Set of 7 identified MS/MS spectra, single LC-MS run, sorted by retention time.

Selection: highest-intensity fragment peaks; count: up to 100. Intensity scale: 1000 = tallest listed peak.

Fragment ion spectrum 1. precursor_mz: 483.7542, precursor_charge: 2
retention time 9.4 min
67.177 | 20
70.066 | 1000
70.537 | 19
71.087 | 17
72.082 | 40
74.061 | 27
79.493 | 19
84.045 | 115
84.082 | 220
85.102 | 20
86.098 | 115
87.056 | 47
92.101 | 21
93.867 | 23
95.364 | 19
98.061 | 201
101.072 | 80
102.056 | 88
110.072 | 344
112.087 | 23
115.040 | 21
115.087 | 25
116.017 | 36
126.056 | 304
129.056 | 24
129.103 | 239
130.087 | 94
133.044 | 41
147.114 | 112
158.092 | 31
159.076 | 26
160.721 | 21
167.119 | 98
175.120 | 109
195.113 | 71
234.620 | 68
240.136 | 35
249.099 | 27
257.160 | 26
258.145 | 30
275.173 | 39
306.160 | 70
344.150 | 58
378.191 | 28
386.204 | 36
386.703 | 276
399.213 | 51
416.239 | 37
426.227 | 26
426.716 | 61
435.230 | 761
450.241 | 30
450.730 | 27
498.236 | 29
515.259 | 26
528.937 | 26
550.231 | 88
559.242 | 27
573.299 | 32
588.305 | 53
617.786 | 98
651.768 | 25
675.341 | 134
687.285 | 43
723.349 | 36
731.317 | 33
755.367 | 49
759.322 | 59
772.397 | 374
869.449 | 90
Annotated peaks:
y1	147.114
y2	275.173
y5	588.305
y6	675.341
y7	772.397
y7++	386.703
y8	869.449
y8++	435.230
b2	195.113
b5	450.241
y1-H2O	129.103
y1-NH3	130.087
y2-H2O	257.160
y2-NH3	258.145
y3-NH3	386.204
y7-NH3	755.367
y7-NH3++	378.191
y8-H2O++	426.227
y8-NH3++	426.716
a2	167.119
SA internal	159.076
PSANQ internal	498.236
immonium P	70.066
immonium Q-NH3	84.045
immonium K-NH3	84.082
immonium N	87.056
immonium Q	101.072
Shortlist:
* PPPSANQQK, probability 0.99

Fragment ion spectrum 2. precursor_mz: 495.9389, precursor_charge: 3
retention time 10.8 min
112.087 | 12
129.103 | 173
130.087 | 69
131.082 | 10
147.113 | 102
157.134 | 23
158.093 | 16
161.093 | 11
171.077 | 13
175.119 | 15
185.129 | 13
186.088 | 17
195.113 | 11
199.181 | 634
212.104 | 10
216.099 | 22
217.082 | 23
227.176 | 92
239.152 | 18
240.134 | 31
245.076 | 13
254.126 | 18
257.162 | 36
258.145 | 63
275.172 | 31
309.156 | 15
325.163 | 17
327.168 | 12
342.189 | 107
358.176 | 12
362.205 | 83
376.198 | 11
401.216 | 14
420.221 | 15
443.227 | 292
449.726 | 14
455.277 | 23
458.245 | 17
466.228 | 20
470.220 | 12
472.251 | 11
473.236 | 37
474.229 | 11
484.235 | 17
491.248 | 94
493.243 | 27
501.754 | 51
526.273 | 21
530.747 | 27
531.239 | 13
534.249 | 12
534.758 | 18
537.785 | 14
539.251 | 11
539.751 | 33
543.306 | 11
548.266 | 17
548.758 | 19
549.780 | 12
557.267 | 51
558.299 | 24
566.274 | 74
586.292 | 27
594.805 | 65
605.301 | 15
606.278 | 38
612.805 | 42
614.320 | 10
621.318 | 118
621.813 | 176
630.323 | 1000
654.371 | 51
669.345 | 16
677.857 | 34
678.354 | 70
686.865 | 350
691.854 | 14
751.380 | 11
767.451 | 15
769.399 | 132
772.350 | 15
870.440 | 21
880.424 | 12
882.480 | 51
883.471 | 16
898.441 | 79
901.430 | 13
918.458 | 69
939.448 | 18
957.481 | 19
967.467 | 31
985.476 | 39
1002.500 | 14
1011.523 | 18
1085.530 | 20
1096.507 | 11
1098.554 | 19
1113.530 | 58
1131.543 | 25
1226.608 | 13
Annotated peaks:
y1	147.113
y2	275.172
y3	362.205
y4	491.248
y5	606.278
y8	918.458
y9++	537.785
y10++	594.805
y11++	630.323
y12++	686.865
y12+++	458.245
b2	227.176
y1-H2O	129.103
y1-NH3	130.087
y2-H2O	257.162
y2-NH3	258.145
y4-H2O	473.236
y8-NH3	901.430
y10-NH3++	586.292
y11-H2O++	621.318
y11-NH3++	621.813
y12-H2O++	677.857
y12-NH3++	678.354
a2	199.181
IA-CO internal	157.134
AN-CO internal	158.093
IA internal	185.129
AN internal	186.088
SQ internal	216.099
ES internal	217.082
DE internal	245.076
ANR internal	342.189
IANR internal	455.277
immonium R-NH3	112.087
Shortlist:
* LIANRPSKDESQK, probability 0.99

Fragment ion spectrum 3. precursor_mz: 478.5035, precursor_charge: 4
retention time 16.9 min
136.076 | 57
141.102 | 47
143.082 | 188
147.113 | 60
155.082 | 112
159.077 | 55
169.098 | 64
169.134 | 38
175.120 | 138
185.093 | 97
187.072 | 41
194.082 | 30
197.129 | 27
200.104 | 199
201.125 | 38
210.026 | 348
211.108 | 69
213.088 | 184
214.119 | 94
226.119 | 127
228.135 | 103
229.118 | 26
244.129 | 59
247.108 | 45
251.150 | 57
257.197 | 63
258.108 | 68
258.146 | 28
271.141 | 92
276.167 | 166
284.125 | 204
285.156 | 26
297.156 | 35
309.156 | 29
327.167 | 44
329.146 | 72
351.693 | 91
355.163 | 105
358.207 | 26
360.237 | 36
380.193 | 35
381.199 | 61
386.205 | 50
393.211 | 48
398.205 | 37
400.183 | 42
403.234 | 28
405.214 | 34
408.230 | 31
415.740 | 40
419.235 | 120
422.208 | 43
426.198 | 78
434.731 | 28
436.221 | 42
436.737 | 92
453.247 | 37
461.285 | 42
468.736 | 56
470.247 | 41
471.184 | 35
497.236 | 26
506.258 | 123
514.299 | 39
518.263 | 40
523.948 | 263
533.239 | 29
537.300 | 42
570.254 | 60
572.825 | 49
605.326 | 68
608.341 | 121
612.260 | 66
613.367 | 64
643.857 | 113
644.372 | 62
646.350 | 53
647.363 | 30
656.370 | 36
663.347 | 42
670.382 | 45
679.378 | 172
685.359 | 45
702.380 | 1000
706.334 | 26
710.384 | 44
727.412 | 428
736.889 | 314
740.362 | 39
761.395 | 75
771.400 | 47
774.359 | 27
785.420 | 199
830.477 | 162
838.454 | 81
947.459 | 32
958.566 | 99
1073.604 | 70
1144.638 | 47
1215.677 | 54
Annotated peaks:
y1	175.120
y2	276.167
y3	405.214
y4	506.258
y5	605.326
y6	702.380
y6++	351.693
y7	830.477
y7++	415.740
y8	958.566
y9	1073.604
y9++	537.300
y10	1144.638
y10++	572.825
y11	1215.677
y11++	608.341
y12++	643.857
y13++	679.378
y13+++	453.247
y14++	736.889
y15++	785.420
y15+++	523.948
b3	200.104
b4	271.141
y6-NH3	685.359
y13-H2O++	670.382
AP-CO internal	141.102
AA internal	143.082
DA-CO internal	159.077
AP internal	169.098
PV-CO internal	169.134
PD-CO internal	185.093
DA internal	187.072
PV internal	197.129
VT internal	201.125
PD internal	213.088
AAA internal	214.119
DK internal	244.129
KK internal	257.197
DAA internal	258.108
APD internal	284.125
DAAA internal	329.146
AAPD internal	355.163
AADK internal	386.205
PDAAA internal	426.198
PDAAAA internal	497.236
Shortlist:
* GAAAAPDAAAADKKPVTETR, probability 0.99
Another precursor seems to contribute: VQGGPLQQK (2+, m/z 477.77): y1 147.113, b2 228.135, b3 285.156, y3 403.234, y5 613.367, y7 727.412

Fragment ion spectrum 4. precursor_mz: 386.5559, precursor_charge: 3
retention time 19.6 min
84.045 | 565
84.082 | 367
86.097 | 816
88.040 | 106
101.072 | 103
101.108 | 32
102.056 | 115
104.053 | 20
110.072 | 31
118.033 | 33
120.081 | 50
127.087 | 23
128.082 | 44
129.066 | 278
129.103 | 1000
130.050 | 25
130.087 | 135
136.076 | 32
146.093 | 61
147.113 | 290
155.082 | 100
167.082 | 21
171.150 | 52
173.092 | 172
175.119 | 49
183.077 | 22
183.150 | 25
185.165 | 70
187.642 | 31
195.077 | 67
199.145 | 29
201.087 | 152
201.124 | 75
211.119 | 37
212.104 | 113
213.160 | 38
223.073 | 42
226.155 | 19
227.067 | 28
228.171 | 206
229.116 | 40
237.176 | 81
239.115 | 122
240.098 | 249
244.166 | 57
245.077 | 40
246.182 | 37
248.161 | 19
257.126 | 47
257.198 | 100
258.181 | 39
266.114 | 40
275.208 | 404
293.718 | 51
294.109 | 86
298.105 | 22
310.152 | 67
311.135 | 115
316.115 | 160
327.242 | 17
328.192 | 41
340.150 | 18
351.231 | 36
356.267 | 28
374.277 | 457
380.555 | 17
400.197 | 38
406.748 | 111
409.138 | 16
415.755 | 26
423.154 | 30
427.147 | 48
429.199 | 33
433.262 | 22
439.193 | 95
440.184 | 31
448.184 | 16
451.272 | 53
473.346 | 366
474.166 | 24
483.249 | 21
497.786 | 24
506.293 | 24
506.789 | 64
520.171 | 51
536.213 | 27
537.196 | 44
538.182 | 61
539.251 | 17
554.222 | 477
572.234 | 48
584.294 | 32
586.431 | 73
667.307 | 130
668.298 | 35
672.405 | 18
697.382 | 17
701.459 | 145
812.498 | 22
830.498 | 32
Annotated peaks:
y1	147.113
y2	275.208
y3	374.277
y3++	187.642
y4	473.346
y4++	237.176
y5	586.431
y5++	293.718
y6	701.459
y6++	351.231
y7	830.498
y7++	415.755
y8++	451.272
b2	257.126
b5	572.234
y1-H2O	129.103
y1-NH3	130.087
y2-H2O	257.198
y2-NH3	258.181
y3-H2O	356.267
y7-H2O	812.498
y7-H2O++	406.748
y9-H2O++	506.293
y9-NH3++	506.789
b2-H2O	239.115
b2-NH3	240.098
b3-H2O	310.152
b3-NH3	311.135
b4-H2O	439.193
b5-H2O	554.222
b6-H2O	667.307
a1	101.072
parent-H2O+++	380.555
VV-CO internal	171.150
AE-CO internal	173.092
AE-H2O internal	183.077
LV-CO internal	185.165
VV internal	199.145
AE internal	201.087
LV internal	213.160
ED-H2O internal	227.067
VK internal	228.171
ED internal	245.077
AED-H2O internal	298.105
AED internal	316.115
VVK internal	327.242
AEDL internal	429.199
immonium E-H2O	84.045
immonium K-NH3	84.082
immonium L/I	86.097
immonium D	88.040
immonium K	101.108
immonium E	102.056
Shortlist:
* QQAEDLVVKK, probability 0.99

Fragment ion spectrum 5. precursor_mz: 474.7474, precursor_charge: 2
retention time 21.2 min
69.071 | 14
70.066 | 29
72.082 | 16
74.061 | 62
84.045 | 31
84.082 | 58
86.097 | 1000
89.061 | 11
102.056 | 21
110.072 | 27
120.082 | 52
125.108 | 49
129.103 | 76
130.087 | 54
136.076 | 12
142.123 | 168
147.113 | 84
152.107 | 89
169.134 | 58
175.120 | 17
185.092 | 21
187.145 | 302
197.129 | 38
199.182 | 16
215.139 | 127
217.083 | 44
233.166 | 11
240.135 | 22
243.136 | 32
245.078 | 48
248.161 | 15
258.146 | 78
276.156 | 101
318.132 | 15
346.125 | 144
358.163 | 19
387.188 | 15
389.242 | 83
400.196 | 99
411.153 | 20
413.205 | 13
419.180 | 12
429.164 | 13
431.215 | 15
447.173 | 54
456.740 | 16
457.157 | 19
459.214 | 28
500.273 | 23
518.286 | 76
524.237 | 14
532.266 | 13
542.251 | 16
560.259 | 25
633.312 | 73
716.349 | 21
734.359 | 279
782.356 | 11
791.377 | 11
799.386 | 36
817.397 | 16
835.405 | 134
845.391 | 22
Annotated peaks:
y1	147.113
y2	276.156
y3	389.242
y4	518.286
y5	633.312
y6	734.359
y7	835.405
b2	215.139
b4	431.215
b5	560.259
y1-H2O	129.103
y1-NH3	130.087
y2-H2O	258.146
y4-H2O	500.273
y6-H2O	716.349
y7-H2O	817.397
b2-H2O	197.129
b4-H2O	413.205
b5-H2O	542.251
a2	187.145
a5	532.266
TD internal	217.083
EI internal	243.136
DE internal	245.078
TTD internal	318.132
TDE internal	346.125
DEI internal	358.163
TTDE internal	447.173
TDEI internal	459.214
immonium T	74.061
immonium E-H2O	84.045
immonium K-NH3	84.082
immonium L/I	86.097
immonium E	102.056
Shortlist:
* LTTDEIEK, probability 0.99

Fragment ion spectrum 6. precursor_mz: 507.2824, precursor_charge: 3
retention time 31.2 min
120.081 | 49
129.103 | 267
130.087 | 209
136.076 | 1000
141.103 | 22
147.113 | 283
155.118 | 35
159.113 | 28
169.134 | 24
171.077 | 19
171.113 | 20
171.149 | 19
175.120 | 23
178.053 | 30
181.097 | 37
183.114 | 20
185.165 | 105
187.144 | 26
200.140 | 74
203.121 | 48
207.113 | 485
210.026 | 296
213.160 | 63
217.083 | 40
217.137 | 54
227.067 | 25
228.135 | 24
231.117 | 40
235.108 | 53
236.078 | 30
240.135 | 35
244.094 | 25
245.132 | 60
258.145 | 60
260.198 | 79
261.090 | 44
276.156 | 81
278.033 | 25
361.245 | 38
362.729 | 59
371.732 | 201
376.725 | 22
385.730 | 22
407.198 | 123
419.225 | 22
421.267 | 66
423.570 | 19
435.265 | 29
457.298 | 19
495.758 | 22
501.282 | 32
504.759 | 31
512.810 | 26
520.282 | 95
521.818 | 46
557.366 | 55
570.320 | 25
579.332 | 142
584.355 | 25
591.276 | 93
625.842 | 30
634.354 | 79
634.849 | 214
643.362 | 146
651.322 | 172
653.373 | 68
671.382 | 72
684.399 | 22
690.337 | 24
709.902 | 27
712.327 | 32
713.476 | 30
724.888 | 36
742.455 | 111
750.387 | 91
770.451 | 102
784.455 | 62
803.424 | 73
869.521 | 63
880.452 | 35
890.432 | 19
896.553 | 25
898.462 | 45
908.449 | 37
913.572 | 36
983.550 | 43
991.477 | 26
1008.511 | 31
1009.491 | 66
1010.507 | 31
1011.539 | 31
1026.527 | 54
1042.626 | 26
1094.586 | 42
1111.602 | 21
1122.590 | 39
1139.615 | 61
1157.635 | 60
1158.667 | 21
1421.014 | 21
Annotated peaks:
y1	147.113
y2	276.156
y3	407.198
y4	520.282
y5	651.322
y6	750.387
y12++	709.902
b5	584.355
b6	671.382
b7	770.451
b7++	385.730
b8	869.521
b8++	435.265
y1-H2O	129.103
y1-NH3	130.087
y2-H2O	258.145
b6-H2O	653.373
b7-H2O++	376.725
a7	742.455
parent-H2O+++	501.282
Shortlist:
* TKRPTSVVMIMEK, probability 0.99

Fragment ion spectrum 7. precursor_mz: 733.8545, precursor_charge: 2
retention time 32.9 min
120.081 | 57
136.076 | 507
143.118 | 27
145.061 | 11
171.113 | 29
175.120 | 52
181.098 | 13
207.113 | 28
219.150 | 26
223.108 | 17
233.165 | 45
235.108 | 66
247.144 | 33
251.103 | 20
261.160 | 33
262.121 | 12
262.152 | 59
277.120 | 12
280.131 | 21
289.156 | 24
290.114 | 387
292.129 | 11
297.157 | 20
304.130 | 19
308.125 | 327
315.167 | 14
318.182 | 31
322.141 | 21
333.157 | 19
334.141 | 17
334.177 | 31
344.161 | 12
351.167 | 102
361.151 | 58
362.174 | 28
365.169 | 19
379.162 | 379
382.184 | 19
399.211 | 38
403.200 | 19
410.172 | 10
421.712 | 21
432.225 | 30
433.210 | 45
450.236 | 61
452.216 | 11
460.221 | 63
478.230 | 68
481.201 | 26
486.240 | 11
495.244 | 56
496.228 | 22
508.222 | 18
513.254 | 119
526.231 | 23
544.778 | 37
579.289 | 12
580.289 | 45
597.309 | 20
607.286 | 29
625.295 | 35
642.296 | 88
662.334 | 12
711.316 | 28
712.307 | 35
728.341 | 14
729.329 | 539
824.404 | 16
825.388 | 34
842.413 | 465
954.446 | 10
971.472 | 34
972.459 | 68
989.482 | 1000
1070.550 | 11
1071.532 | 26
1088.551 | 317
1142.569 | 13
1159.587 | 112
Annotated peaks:
y1	175.120
y2	262.152
y3	399.211
y4	513.254
y5	642.296
y6	729.329
y6++	365.169
y7	842.413
y7++	421.712
y8	989.482
y8++	495.244
y9	1088.551
y9++	544.778
y10	1159.587
b2	145.061
b3	308.125
b4	379.162
b5	478.230
b6	625.295
y3-NH3	382.184
y4-NH3	496.228
y6-H2O	711.316
y6-NH3	712.307
y7-H2O	824.404
y7-NH3	825.388
y8-H2O	971.472
y8-NH3	972.459
y8-H2O++	486.240
y9-H2O	1070.550
y9-NH3	1071.532
y10-NH3	1142.569
b3-H2O	290.114
b4-H2O	361.151
b5-H2O	460.221
b6-H2O	607.286
a3	280.131
a4	351.167
a5	450.236
a6	597.309
AV-CO internal	143.118
AV internal	171.113
YA-CO internal	207.113
VF-CO internal	219.150
SY-CO internal	223.108
FI-CO internal	233.165
YA internal	235.108
VF internal	247.144
SY internal	251.103
FI internal	261.160
SYA-H2O internal	304.130
AVF internal	318.182
SYA internal	322.141
YAV internal	334.177
immonium F	120.081
immonium Y	136.076
Shortlist:
* GSYAVFISENHSR, probability 0.99

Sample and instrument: Sample species: Fusarium graminearum. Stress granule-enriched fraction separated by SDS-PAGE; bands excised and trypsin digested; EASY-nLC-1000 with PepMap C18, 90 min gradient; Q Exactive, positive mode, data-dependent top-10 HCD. Sample details: extract: stress granule-enriched fraction. The digestion used trypsin. Mass spectrometer used: Q Exactive.